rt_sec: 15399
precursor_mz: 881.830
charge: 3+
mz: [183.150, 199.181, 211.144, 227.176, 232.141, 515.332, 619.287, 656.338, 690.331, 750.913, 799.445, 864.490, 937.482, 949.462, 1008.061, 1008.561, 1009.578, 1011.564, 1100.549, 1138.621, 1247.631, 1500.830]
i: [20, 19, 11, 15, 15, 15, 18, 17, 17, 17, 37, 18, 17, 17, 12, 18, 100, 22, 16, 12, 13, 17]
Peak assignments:
ion	m/z
b5	619.287
b6	690.331
y14++	750.913
y8-NH3	799.445
y16++	864.490
y14	1500.830
Call: [-17.0265]-QVFNFALIKVPAHLHELLDASGLK [low, 60%] or something else [low, 40%]

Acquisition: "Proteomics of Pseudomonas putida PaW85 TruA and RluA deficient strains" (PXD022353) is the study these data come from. The sample was prepared from Pseudomonas putida KT2440. Conditions of this sample: strain: PaW85 (KT2440 isogenic); material: whole cells; genotype: wild type; medium: M9 glucose + casamino acids; time: mid-log phase. Protein digestion was performed with trypsin. Instrument = LTQ Orbitrap XL.